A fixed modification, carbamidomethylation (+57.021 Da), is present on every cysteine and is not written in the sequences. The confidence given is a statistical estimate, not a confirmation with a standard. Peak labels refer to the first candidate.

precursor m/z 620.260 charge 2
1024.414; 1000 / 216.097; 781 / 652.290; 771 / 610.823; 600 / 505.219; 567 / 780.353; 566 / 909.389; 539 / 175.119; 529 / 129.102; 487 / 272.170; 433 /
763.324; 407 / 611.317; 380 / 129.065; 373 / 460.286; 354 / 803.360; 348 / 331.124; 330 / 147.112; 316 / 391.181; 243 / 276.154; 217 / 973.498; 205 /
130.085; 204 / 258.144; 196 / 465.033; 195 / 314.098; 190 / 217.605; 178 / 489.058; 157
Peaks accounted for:
y1+ 147.112
y2+ 276.154
y3+ 391.181
y4+ 505.219
y5+ 652.290
y6+ 780.353
y7+ 909.389
y8+ 1024.414
b2+ 216.097
b3+ 331.124
y1-H2O+ 129.102
y1-NH3+ 130.085
y2-H2O+ 258.144
y6-NH3+ 763.324
b3-NH3+ 314.098
Call: TNDEQFNDEK
Confidence: confident, 99%
Mods: none
Matched intensity: 65%
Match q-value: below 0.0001
Species: Caenorhabditis elegans
Order taken from the database: T1-N2

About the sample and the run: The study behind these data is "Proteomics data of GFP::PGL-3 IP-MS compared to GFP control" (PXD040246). Material from Caenorhabditis elegans was analysed. Immunoprecipitation-mass spectrometry was used to identify protein components of PGL granules in heat-stressed Caenorhabditis elegans embryos. GFP::PGL-3 was pulled down with GFP-Trap beads from extracts of embryos grown at 26 °C and compared with a GFP-only control pull-down. The proteins had been digested by trypsin. Instrument: Orbitrap Exploris 480; fragmentation: HCD.